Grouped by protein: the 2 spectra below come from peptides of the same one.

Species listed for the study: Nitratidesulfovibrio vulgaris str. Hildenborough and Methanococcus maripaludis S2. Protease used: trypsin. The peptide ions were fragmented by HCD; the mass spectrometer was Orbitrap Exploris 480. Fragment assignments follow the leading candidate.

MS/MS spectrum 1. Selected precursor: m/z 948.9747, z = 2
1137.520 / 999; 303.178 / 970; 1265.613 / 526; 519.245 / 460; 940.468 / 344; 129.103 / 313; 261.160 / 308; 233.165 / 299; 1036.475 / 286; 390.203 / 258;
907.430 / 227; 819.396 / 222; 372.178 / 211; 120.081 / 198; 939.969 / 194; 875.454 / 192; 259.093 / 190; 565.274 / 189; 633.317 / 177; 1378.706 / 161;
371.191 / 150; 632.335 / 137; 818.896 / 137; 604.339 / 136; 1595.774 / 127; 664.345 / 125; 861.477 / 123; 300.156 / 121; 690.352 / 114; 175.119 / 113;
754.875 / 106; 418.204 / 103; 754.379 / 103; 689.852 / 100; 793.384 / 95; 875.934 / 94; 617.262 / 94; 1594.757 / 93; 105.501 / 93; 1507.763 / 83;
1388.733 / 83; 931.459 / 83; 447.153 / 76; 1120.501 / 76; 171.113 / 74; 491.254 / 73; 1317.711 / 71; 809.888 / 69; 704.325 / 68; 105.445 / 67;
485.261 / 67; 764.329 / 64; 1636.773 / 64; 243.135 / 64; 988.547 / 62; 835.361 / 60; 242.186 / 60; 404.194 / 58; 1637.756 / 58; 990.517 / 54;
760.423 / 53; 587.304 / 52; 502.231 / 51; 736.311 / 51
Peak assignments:
- 175.119: y1+ +R
- 303.178: y2+ +Q
- 418.204: y3+ +D
- 565.274: y4+ +F
- 664.345: y5+ +V
- 793.384: y6+ +E
- 907.430: y7+ +N
- 1036.475: y8+ +E
- 1137.520: y9+ +T
- 1265.613: y10+ +K
- 633.317: y10++
- 1378.706: y11+ +L
- 689.852: y11++
- 1507.763: y12+ +E
- 754.379: y12++
- 1636.773: y13+ +E
- 818.896: y13++
- 261.160: b2+ +FL
- 390.203: b3+ +E
- 519.245: b4+ +E
- 632.335: b5+ +L
- 760.423: b6+ +K
- 861.477: b7+ +T
- 990.517: b8+ +E
- 1594.757: b13+
- 1120.501: y9-NH3+
- 809.888: y13-H2O++
- 233.165: a2+
- 491.254: a4+
- 604.339: a5+
- 939.969: precursor-H2O++
- 940.468: precursor-NH3++
- 242.186: internal LK
- 243.135: internal LE
- 259.093: internal EE
- 372.178: internal LEE
- 485.261: internal LEEL
- 120.081: immonium F
- 690.352: y11++ 13C
- 754.875: y12++ 13C
- 819.396: y13++ 13C
- 1595.774: b13+ 13C
Interpretation: FLEELKTENEVFDQR (confidence 99%)

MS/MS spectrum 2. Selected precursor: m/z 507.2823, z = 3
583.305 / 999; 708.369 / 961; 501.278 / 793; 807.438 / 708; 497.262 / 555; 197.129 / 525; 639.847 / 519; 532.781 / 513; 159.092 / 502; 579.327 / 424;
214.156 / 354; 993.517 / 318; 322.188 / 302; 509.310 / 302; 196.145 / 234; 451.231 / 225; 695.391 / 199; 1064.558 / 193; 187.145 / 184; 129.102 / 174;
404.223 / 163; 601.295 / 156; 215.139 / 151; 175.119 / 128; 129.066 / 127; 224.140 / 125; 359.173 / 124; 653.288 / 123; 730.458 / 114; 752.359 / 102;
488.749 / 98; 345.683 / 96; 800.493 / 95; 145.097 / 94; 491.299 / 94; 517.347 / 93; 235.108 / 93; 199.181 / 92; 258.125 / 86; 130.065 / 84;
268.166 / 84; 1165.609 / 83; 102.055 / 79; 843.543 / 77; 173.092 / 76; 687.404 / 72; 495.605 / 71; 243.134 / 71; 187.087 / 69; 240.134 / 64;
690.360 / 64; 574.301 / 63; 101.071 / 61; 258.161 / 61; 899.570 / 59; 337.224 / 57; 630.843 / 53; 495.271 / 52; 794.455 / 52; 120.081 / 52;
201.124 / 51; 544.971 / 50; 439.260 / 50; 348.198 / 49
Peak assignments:
- 175.119: y1+ +R
- 322.188: y2+ +F
- 451.231: y3+ +E
- 579.327: y4+ +K
- 708.369: y5+ +E
- 807.438: y6+ +V
- 404.223: y6++
- 993.517: y7+ +W
- 497.262: y7++
- 1064.558: y8+ +A
- 532.781: y8++
- 1165.609: y9+ +T
- 583.305: y9++
- 639.847: y10++ +I
- 690.360: y5-H2O+
- 345.683: y5-H2O++
- 488.749: y7-NH3++
- 574.301: y9-H2O++
- 630.843: y10-H2O++
- 224.140: b2-H2O+
- 337.224: b3-H2O+
- 439.260: b4-NH3+
- 509.310: b5-H2O+
- 695.391: b6-H2O+
- 794.455: b7-H2O+
- 101.071: a1+
- 214.156: a2+
- 501.278: precursor-H2O+++
- 145.097: internal TA-CO
- 173.092: internal TA
- 187.145: internal IT-CO
- 197.129: internal IT-H2O
- 215.139: internal IT
- 258.125: internal AW
- 359.173: internal TAW
- 102.055: immonium E
- 120.081: immonium F
- 159.092: immonium W
Interpretation: QIITAWVEKEFR (confidence 99%)

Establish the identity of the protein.
non-specific serine/threonine protein kinase (MMP0604, Q6LZM0, Methanococcus maripaludis).

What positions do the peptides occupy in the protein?
FLEELKTENEVFDQR (31-45), QIITAWVEKEFR (118-129).

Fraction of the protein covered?
Coverage = 27/273 residues = 10%.